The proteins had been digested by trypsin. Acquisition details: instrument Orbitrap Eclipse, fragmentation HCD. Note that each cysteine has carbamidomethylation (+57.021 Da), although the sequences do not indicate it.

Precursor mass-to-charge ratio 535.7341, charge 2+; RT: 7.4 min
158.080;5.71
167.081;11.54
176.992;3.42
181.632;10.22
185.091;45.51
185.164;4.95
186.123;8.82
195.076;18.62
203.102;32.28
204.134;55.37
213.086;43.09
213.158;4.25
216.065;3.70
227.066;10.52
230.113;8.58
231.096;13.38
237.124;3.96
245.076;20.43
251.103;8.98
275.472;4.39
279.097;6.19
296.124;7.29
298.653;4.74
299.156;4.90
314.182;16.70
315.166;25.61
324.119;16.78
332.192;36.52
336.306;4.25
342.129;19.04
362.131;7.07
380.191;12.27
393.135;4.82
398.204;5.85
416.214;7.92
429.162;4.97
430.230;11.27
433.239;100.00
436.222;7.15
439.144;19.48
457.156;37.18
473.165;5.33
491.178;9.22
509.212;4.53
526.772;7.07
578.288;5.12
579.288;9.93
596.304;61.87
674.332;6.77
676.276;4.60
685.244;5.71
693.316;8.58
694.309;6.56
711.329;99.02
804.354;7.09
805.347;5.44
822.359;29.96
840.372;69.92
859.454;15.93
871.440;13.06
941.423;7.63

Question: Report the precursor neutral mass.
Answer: That works out to 1069.454 Da: (m/z − 1.00728) × 2.

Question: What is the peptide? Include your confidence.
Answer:
  ETEDYTQGK, probability 0.99

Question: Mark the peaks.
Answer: y2 +GK (204.134); y3 +Q (332.192); y4 +T (433.239); y5 +Y (596.304); y5^2+ (298.653); y6 +D (711.329); y7 +E (840.372); y8 +T (941.423); b2 +ET (231.096); y2-H2O (186.123); y3-H2O (314.182); y3-NH3 (315.166); y4-NH3 (416.214); y5-H2O (578.288); y6-H2O (693.316); y6-NH3 (694.309); y7-H2O (822.359); b2-H2O (213.086); b3-H2O (342.129); b4-H2O (457.156); a2 (203.102); ED-H2O internal (227.066); TQ internal (230.113); ED internal (245.076); DY-CO internal (251.103); DY internal (279.097)

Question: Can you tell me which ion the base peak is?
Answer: The annotation at m/z 433.239 is y4, which stands for the last 4 residues (TQGK), charge 1+.

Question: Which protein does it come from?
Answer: Protein AST2 (AST2, P39945), residues 289 to 297.

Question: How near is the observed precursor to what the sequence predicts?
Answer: Calculated m/z: 535.7355; error: -2.6 ppm.

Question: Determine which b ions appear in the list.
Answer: b2.